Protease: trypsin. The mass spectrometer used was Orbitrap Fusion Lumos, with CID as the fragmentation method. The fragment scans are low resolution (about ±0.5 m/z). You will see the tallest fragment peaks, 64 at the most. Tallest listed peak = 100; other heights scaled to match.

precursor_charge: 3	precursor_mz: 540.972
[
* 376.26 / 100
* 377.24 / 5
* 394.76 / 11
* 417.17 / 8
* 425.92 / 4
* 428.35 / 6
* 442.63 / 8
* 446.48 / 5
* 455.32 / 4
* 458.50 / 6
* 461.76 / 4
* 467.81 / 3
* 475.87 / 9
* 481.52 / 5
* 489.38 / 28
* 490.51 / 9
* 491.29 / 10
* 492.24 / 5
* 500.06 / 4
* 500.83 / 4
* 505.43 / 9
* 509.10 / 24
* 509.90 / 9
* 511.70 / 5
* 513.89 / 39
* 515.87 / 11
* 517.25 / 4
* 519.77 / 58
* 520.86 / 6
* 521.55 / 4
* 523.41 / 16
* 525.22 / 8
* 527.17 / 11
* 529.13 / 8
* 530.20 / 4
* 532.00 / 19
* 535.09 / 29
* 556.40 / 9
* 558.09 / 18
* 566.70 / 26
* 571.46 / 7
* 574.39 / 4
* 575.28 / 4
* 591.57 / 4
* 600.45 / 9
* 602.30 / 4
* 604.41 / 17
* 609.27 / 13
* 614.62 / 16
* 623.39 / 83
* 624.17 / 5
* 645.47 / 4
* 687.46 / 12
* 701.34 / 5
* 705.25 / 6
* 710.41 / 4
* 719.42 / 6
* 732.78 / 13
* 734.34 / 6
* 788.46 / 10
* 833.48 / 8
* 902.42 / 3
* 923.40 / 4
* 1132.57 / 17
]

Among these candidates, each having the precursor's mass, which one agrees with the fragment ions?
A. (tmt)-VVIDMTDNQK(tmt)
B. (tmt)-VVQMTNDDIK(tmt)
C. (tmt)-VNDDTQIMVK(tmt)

Option B: (tmt)-VVQMTNDDIK(tmt).

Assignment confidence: 0.99
Peak annotations: 376.26 -> y1+, 489.38 -> y2+, 604.41 -> y3+, 719.42 -> y4+, 833.48 -> y5+, 417.17 -> y5++, 467.81 -> y6++, 428.35 -> b2+, 556.40 -> b3+, 687.46 -> b4+, 788.46 -> b5+, 394.76 -> b5++, 902.42 -> b6+, 1132.57 -> b8+, 566.70 -> b8++, 623.39 -> b9++, 614.62 -> b9-H2O++, 535.09 -> precursor-H2O+++, 377.24 -> y1+ iso1, 490.51 -> y2+ iso1